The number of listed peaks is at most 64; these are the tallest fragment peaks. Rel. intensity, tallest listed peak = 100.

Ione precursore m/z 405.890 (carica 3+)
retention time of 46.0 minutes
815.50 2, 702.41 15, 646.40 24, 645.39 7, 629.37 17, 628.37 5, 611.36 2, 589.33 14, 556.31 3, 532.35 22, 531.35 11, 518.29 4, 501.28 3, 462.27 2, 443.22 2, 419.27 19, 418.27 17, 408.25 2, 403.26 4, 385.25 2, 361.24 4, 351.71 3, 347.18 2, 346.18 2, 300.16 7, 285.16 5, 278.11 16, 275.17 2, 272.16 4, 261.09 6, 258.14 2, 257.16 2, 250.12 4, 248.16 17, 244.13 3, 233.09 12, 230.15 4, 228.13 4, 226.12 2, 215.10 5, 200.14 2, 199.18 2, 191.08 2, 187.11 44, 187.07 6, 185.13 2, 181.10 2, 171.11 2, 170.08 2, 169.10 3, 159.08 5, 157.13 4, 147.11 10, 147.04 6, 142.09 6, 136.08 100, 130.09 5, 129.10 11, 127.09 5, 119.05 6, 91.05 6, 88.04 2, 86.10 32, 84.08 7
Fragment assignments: imm K-NH3 84.08; imm L/I 86.10; a1 88.04; y1-H2O 129.10; y1-NH3 130.09; y1 147.11; a2 187.11; b2 215.10; y2-H2O 257.16; y2-NH3 258.14; y2 275.17; internal-DAI 300.16; y6++ 351.71; y3 403.26; y7++ 408.25; internal-ADKQ 443.22; y9++ 501.28; y4 518.29; y5 589.33; y6 702.41; y7 815.50
Shortlist:
1. DVDAILADKQK (99%)
Calculated monoisotopic mass: 1214.6507 Da
Matched intensity: 32%
Bonds covered: 8 of 10
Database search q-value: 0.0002
Protein: Ribosome-recycling factor (frr, D8DZX2)
Protein positions: 171-181
Species: Segatella baroniae
Apparently also in the isolation window: YNIGLTK [z=2] - y2 248.16; b2 278.11; y3 361.24; y4 418.27; y5 531.35; y6 645.39

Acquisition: Sample origin: Segatella baroniae B14. Sample details: strain: B14; material: cells; medium: M2-B. Proteolysis: trypsin. Run on Q Exactive HF, fragmented with HCD.